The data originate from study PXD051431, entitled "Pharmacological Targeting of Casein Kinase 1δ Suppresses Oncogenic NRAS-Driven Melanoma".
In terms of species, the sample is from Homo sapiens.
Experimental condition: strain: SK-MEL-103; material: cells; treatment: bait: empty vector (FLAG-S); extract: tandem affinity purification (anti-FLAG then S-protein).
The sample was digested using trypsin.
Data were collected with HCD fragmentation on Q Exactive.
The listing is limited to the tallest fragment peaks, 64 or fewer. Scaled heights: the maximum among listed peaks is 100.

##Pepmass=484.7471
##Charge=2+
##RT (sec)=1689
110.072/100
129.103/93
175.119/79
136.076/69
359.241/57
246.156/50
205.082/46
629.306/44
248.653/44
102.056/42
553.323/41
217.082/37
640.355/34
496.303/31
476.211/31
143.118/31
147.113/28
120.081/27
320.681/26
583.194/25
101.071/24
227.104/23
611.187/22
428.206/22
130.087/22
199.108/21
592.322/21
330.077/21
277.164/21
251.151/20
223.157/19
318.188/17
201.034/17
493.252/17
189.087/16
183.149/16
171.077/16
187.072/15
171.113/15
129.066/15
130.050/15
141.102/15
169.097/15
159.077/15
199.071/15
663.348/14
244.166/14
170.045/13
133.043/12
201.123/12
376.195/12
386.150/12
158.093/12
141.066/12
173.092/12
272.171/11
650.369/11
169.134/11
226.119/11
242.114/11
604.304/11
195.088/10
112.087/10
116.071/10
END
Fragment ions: imm Q (101.07); imm H (110.07); a2 (143.12); b2 (171.11); y2-H2O (187.07); y2 (205.08); b5 (493.25); b6 (592.32)
Shortlist:
1. GLGHQVATDA	probable, 90%
Elemental formula: C40H65N13O15
Error: +7.6 ppm
Explained intensity: 17%
Residues the ladder does not order: G1-L2, G3-Q5, A7-T8, D9-A10